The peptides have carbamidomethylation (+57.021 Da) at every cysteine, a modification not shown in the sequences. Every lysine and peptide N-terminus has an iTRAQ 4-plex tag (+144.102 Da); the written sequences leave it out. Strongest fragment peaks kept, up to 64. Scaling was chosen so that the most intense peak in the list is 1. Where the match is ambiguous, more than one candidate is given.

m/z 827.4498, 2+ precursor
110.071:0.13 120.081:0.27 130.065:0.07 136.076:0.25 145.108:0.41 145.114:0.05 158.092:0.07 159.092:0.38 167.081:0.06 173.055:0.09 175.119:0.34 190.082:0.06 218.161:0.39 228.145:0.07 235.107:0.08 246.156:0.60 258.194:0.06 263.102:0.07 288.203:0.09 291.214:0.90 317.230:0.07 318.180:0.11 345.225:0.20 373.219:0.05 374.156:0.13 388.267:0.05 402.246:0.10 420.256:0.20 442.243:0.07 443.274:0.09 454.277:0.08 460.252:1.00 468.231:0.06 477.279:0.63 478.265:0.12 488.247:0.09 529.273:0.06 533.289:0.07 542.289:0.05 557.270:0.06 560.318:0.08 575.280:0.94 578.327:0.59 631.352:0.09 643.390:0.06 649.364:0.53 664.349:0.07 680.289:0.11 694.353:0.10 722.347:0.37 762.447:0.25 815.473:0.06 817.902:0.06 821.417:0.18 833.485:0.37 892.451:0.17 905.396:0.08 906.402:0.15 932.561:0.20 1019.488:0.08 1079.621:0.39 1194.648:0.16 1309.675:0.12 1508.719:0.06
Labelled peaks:
120.08  F immonium
145.11  intact tag
218.16  a1
235.11  int N(deam)F-CO
246.16  b1
263.10  int N(deam)F
291.21  y1
317.23  a2
318.18  int FVA
345.23  b2
402.25  y2-H2O
420.26  y2
442.24  b3-H2O
460.25  b3
477.28  y3
557.27  b4-H2O
560.32  y4-H2O
575.28  b4
578.33  y4
631.35  y5-H2O
649.36  y5
694.35  a5
722.35  b5
762.45  y6
815.47  y7-H2O
821.42  b6
833.49  y7
892.45  b7
932.56  y8
1079.62  y9
1194.65  y10
1309.68  y11
Candidate: TVDN(deam)FVALATGEK
Probability: 0.99
Theoretical neutral mass: 1652.8865 Da; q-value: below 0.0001; Neutral mass: 1652.885 Da; Residues the ladder does not order: none

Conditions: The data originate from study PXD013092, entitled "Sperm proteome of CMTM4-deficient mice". The specimen is from Mus musculus. The sample: material: sperm; itraq mix: Cmtm4 knockout and wild type. Proteins were proteolysed with trypsin. Analysis was carried out on Q Exactive.